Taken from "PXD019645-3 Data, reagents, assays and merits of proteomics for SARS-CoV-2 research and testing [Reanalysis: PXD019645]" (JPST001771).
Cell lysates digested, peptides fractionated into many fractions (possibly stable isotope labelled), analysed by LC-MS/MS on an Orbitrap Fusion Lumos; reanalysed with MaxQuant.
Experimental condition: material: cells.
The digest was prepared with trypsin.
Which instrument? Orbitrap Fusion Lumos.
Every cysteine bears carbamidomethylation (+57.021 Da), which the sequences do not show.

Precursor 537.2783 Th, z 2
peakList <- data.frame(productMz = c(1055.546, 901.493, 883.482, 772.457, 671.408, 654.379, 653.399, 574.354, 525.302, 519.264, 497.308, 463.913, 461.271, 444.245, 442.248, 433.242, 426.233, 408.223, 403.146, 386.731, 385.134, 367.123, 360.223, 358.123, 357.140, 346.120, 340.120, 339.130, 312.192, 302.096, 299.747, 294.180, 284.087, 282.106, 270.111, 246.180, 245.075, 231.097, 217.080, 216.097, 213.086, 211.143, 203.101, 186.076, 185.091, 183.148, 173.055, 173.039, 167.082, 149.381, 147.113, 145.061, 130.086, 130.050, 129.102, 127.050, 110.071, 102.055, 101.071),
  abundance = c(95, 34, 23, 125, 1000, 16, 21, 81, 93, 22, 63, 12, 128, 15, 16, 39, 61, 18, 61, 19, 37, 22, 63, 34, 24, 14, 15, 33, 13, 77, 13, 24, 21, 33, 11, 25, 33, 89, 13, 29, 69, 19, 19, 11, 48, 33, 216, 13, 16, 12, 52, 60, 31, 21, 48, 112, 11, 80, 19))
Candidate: GDETPLTNVK 99%
Mass error: +1.9 ppm
Cleavages seen: 8 of 9
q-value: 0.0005
Peaks accounted for: y1 +K 147.113, y2 +V 246.180, y3 +N 360.223, y4 +T 461.271, y5 +L 574.354, y6 +P 671.408, y7 +T 772.457, y7^2 386.731, y8 +E 901.493, b2 +GD 173.055, b3 +E 302.096, b4 +T 403.146, y1-18 129.102, y1-17 130.086, y4-17 444.245, y6-18 653.399, y6-17 654.379, y8-18 883.482, y8-18^2 442.248, b3-18 284.087, b4-18 385.134, a2 145.061, PL-28 internal 183.148, ET-28 internal 203.101, PL internal 211.143, ET-18 internal 213.086, TN internal 216.097, DE-28 internal 217.080, ET internal 231.097, DE internal 245.075, TPL-18 internal 294.180, TPL internal 312.192, PLTN internal 426.233, PLTNV internal 525.302, E immonium 102.055